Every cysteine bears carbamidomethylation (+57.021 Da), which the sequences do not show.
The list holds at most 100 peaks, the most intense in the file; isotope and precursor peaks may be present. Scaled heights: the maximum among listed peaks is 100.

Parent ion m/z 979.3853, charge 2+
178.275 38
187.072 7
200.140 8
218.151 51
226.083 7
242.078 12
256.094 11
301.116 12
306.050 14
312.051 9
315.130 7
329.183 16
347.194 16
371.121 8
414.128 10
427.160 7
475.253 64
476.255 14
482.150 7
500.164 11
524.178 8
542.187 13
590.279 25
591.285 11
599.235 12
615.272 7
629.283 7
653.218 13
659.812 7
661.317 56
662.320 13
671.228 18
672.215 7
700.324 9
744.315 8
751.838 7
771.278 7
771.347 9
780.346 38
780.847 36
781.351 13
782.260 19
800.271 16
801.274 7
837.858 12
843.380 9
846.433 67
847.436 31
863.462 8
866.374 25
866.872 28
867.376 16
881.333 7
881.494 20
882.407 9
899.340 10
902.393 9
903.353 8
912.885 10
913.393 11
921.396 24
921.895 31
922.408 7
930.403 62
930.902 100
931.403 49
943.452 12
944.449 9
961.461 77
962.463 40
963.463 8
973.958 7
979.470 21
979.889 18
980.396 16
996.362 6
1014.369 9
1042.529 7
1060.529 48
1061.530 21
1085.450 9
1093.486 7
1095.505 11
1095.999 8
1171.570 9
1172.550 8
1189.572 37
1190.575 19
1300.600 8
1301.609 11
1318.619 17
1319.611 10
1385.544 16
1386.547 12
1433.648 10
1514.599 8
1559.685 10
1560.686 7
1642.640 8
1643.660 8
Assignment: GAGDGS(+79.97)DEEVDGKADGAEAK (confidence 0.99)
Modifications: phosphorylation on S6 | Molecular formula: C73H117N22O39P | Monoisotopic mass: 1956.7586 Da | Intensity explained: 72% | Backbone bonds with an ion: 12 of 19
Peak annotations: 930.902 precursor-H3PO4^2+ isotope; 961.461 y10; 846.433 y9; 475.253 y5; 930.403 precursor-H3PO4^2+; 661.317 y7; 218.151 y2; 931.403 precursor-H3PO4^2+ 2nd isotope; 1060.529 y11; 962.463 y10 isotope; 780.346 y16-H3PO4^2+; 1189.572 y12; 780.847 y16-H3PO4^2+ isotope; 847.436 y9 isotope; 866.872 y18-H3PO4^2+ isotope; 866.374 y18-H3PO4^2+; 590.279 y6; 1061.530 y11 isotope; 1190.575 y12 isotope; 671.228 b8-H3PO4; 1318.619 y13; 329.183 y3-H2O; 347.194 y3; 800.271 b9-H3PO4; 1385.544 b15-H3PO4; 867.376 y18-H3PO4^2+ 2nd isotope; 476.255 y5 isotope; 662.320 y7 isotope; 542.187 b7-H3PO4; 781.351 y16-H3PO4^2+ 2nd isotope; 301.116 b4; 1386.547 b15-H3PO4 isotope; 837.858 y17-H3PO4^2+; 943.452 y10-H2O; 1301.609 y13-H2O isotope; 591.285 y6 isotope; 1559.685 y16-H3PO4; 1433.648 y14; 1319.611 y13 isotope; 899.340 b10-H3PO4; 944.449 y10-H2O isotope; 1014.369 b11-H3PO4; 1171.570 y12-H2O; 1300.600 y13-H2O; 963.463 y10 2nd isotope; 1643.660 b18-H3PO4 isotope; 1172.550 y12-NH3; 1642.640 b18-H3PO4; 200.140 y2-H2O; 187.072 internal AD; 427.160 b6-H3PO4; 1042.529 y11-H2O; 751.838 y15-H3PO4^2+; 801.274 b9-H3PO4 isotope; 659.812 y13^2+; 315.130 internal ADGA; 1560.686 y16-H3PO4 isotope

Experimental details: Species in the dataset: Saccharomyces cerevisiae and Homo sapiens. The sample: extract: phosphopeptides (Fe(III)-IMAC enrichment). For these measurements the instrument was Orbitrap Fusion Lumos.